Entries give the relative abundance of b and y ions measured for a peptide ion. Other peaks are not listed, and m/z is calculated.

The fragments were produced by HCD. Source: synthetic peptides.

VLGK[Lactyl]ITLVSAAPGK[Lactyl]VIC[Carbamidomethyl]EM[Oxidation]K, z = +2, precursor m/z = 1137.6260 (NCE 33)
m/z 213.160 intensiteit 0.29 <b2>
m/z 270.181 intensiteit 0.15 <b3>
m/z 294.148 intensiteit 0.20 <y2>
m/z 470.297 intensiteit 1.00 <b4>
m/z 583.381 intensiteit 0.26 <b5>
m/z 684.429 intensiteit 0.57 <b6>
m/z 797.513 intensiteit 0.22 <b7>

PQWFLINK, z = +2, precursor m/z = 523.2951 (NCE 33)
m/z 147.113 intensiteit 0.31 <y1>
m/z 226.119 intensiteit 1.00 <b2>
m/z 261.156 intensiteit 0.67 <y2>
m/z 374.240 intensiteit 0.31 <y3>
m/z 412.198 intensiteit 0.23 <b3>
m/z 487.324 intensiteit 0.23 <y4>
m/z 559.266 intensiteit 0.30 <b4>
m/z 634.392 intensiteit 0.24 <y5>
m/z 672.350 intensiteit 0.22 <b5>
m/z 785.434 intensiteit 0.05 <b6>
m/z 820.472 intensiteit 0.46 <y6>
m/z 948.530 intensiteit 0.19 <y7>

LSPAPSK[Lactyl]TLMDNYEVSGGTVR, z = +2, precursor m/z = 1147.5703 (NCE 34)
m/z 175.119 intensiteit 0.22 <y1>
m/z 201.123 intensiteit 0.09 <b2>
m/z 298.176 intensiteit 0.11 <b3>
m/z 369.213 intensiteit 0.08 <b4>
m/z 432.257 intensiteit 0.05 <y4>
m/z 489.278 intensiteit 0.20 <y5>
m/z 553.298 intensiteit 0.07 <b6>
m/z 576.310 intensiteit 0.55 <y6>
m/z 675.378 intensiteit 0.27 <y7>
m/z 804.421 intensiteit 0.31 <y8>
m/z 963.467 intensiteit 0.25 <y17^2>
m/z 967.484 intensiteit 0.25 <y9>
m/z 1047.512 intensiteit 0.10 <y19^2>
m/z 1081.527 intensiteit 0.72 <y10>
m/z 1196.554 intensiteit 0.79 <y11>
m/z 1327.595 intensiteit 0.99 <y12>
m/z 1440.679 intensiteit 0.76 <y13>
m/z 1541.726 intensiteit 1.00 <y14>
m/z 1741.843 intensiteit 0.18 <y15>
m/z 1828.875 intensiteit 0.10 <y16>
m/z 1925.927 intensiteit 0.49 <y17>

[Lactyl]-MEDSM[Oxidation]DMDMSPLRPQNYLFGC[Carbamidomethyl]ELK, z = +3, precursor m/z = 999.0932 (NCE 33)
m/z 147.113 intensiteit 0.64 <y1>
m/z 195.123 intensiteit 0.02 <y3^2>
m/z 260.197 intensiteit 1.00 <y2>
m/z 333.111 intensiteit 0.04 <b2>
m/z 389.239 intensiteit 0.26 <y3>
m/z 606.292 intensiteit 0.35 <y5>
m/z 753.360 intensiteit 0.03 <y6>
m/z 867.953 intensiteit 0.08 <y14^2>
m/z 911.469 intensiteit 0.04 <y15^2>
m/z 1231.055 intensiteit 0.07 <y20^2>

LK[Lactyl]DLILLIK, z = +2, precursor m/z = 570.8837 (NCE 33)
m/z 147.113 intensiteit 0.39 <y1>
m/z 260.197 intensiteit 0.39 <y2>
m/z 314.207 intensiteit 0.39 <b2>
m/z 373.281 intensiteit 0.35 <y3>
m/z 429.234 intensiteit 0.46 <b3>
m/z 486.365 intensiteit 0.28 <y4>
m/z 514.342 intensiteit 0.14 <y8^2>
m/z 542.318 intensiteit 0.29 <b4>
m/z 599.449 intensiteit 0.18 <y5>
m/z 655.403 intensiteit 0.34 <b5>
m/z 712.533 intensiteit 0.22 <y6>
m/z 768.487 intensiteit 0.29 <b6>
m/z 827.560 intensiteit 1.00 <y7>
m/z 881.571 intensiteit 0.04 <b7>
m/z 1027.676 intensiteit 0.49 <y8>

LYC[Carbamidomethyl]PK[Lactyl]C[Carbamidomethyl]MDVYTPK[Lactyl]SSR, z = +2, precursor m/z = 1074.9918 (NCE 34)
m/z 175.119 intensiteit 0.17 <y1>
m/z 262.151 intensiteit 0.09 <y2>
m/z 277.155 intensiteit 0.24 <b2>
m/z 349.183 intensiteit 0.15 <y3>
m/z 646.352 intensiteit 1.00 <y5>
m/z 747.400 intensiteit 0.43 <y6>
m/z 910.463 intensiteit 0.61 <y7>
m/z 1009.531 intensiteit 0.59 <y8>
m/z 1124.558 intensiteit 0.46 <y9>
m/z 1255.599 intensiteit 0.46 <y10>

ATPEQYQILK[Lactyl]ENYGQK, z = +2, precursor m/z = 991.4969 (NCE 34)
m/z 147.113 intensiteit 0.43 <y1>
m/z 173.092 intensiteit 0.07 <b2>
m/z 270.145 intensiteit 0.02 <b3>
m/z 275.171 intensiteit 0.08 <y2>
m/z 332.193 intensiteit 0.39 <y3>
m/z 399.187 intensiteit 0.03 <b4>
m/z 495.256 intensiteit 0.33 <y4>
m/z 527.246 intensiteit 0.04 <b5>
m/z 609.299 intensiteit 0.46 <y5>
m/z 690.309 intensiteit 0.06 <b6>
m/z 738.342 intensiteit 0.61 <y6>
m/z 905.455 intensiteit 0.10 <y14^2>
m/z 931.452 intensiteit 0.04 <b8>
m/z 938.458 intensiteit 0.81 <y7>
m/z 1051.542 intensiteit 1.00 <y8>
m/z 1164.626 intensiteit 0.49 <y9>
m/z 1292.684 intensiteit 0.38 <y10>
m/z 1455.748 intensiteit 0.30 <y11>
m/z 1583.806 intensiteit 0.12 <y12>
m/z 1712.849 intensiteit 0.05 <y13>
m/z 1809.902 intensiteit 0.05 <y14>

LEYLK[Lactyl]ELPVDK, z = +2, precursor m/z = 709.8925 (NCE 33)
m/z 147.113 intensiteit 0.93 <y1>
m/z 243.134 intensiteit 0.68 <b2>
m/z 262.140 intensiteit 0.33 <y2>
m/z 406.197 intensiteit 0.17 <b3>
m/z 458.261 intensiteit 1.00 <y4>
m/z 571.345 intensiteit 0.14 <y5>
m/z 579.326 intensiteit 0.11 <b9^2>
m/z 700.388 intensiteit 0.74 <y6>
m/z 900.504 intensiteit 0.48 <y7>
m/z 1013.588 intensiteit 0.25 <y8>
m/z 1176.651 intensiteit 0.24 <y9>

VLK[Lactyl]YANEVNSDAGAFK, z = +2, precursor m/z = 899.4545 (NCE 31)
m/z 147.113 intensiteit 0.25 <y1>
m/z 213.160 intensiteit 0.19 <b2>
m/z 294.181 intensiteit 0.13 <y2>
m/z 405.193 intensiteit 0.03 <y8^2>
m/z 413.276 intensiteit 1.00 <b3>
m/z 493.277 intensiteit 0.47 <y5>
m/z 608.304 intensiteit 0.07 <y6>
m/z 647.376 intensiteit 0.02 <b5>
m/z 693.320 intensiteit 0.02 <y13^2>
m/z 695.336 intensiteit 0.22 <y7>
m/z 761.419 intensiteit 0.01 <b6>
m/z 793.378 intensiteit 0.06 <y14^2>
m/z 809.379 intensiteit 0.41 <y8>
m/z 890.462 intensiteit 0.08 <b7>
m/z 908.447 intensiteit 0.33 <y9>
m/z 989.530 intensiteit 0.02 <b8>
m/z 1037.490 intensiteit 0.16 <y10>
m/z 1151.533 intensiteit 0.26 <y11>
m/z 1222.570 intensiteit 0.46 <y12>
m/z 1385.633 intensiteit 0.40 <y13>
m/z 1585.749 intensiteit 0.04 <y14>

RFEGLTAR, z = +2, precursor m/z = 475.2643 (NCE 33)
m/z 175.119 intensiteit 1.00 <y1>
m/z 246.156 intensiteit 0.07 <y2>
m/z 259.158 intensiteit 0.13 <y5^2>
m/z 304.177 intensiteit 0.03 <b2>
m/z 352.690 intensiteit 0.05 <b6^2>
m/z 433.219 intensiteit 0.18 <b3>
m/z 490.241 intensiteit 0.15 <b4>
m/z 517.309 intensiteit 0.27 <y5>
m/z 603.325 intensiteit 0.26 <b5>
m/z 646.352 intensiteit 0.26 <y6>
m/z 704.373 intensiteit 0.26 <b6>
m/z 775.410 intensiteit 0.22 <b7>
m/z 793.420 intensiteit 0.54 <y7>

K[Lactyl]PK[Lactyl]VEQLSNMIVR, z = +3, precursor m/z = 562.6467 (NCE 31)
m/z 175.119 intensiteit 1.00 <y1>
m/z 249.650 intensiteit 0.03 <b3^2>
m/z 274.187 intensiteit 0.12 <y2>
m/z 298.176 intensiteit 0.26 <b2>
m/z 360.197 intensiteit 0.07 <y6^2>
m/z 363.705 intensiteit 0.17 <b5^2>
m/z 387.271 intensiteit 0.26 <y3>
m/z 427.735 intensiteit 0.07 <b6^2>
m/z 498.292 intensiteit 0.33 <b3>
m/z 518.312 intensiteit 0.20 <y4>
m/z 527.793 intensiteit 0.07 <b8^2>
m/z 545.290 intensiteit 0.91 <y9^2>
m/z 597.361 intensiteit 0.34 <b4>
m/z 632.355 intensiteit 0.39 <y5>
m/z 719.387 intensiteit 0.67 <y6>
m/z 726.403 intensiteit 0.28 <b5>
m/z 832.471 intensiteit 0.19 <y7>
m/z 854.462 intensiteit 0.29 <b6>
m/z 960.530 intensiteit 0.07 <y8>
m/z 1054.578 intensiteit 0.02 <b8>
m/z 1168.621 intensiteit 0.01 <b9>
m/z 1188.641 intensiteit 0.01 <y10>